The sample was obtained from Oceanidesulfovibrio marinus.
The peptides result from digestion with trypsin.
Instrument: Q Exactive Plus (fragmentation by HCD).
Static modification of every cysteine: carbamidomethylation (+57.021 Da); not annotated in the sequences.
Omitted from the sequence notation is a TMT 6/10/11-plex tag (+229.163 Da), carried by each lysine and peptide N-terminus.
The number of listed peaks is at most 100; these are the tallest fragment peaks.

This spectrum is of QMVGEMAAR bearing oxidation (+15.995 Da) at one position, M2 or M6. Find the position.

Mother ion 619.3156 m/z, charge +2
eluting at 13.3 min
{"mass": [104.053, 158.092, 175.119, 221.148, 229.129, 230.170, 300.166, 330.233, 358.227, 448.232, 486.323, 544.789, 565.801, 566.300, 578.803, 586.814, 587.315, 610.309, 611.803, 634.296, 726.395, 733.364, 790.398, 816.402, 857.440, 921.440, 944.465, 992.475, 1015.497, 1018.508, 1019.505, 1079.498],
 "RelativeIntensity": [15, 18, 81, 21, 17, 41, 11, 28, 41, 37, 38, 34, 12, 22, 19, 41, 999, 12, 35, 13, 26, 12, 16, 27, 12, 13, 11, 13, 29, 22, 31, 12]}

Site assignment: M2 (QM[Oxidation]VGEMAAR). There is a fit between y4 at 448.232, y6 at 634.296 and b5 at 790.398 and M2, and none between y4 at 448.232, y6 at 634.296 and b5 at 790.398 and M6.

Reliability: very high, 99%
Fragment annotation: immonium M (104.053), y1-17 (158.092), y1 (175.119), y2-17 (229.129), tag ion (230.170), y3-17 (300.166), a1 (330.233), b1 (358.227), y4 (448.232), precursor-64^2 (587.315), precursor-18^2 (610.309), y6 (634.296), b5-64 (726.395), y7 (733.364), b5 (790.398), y8-64 (816.402), b6-64 (857.440), b6 (921.440), b7 (992.475)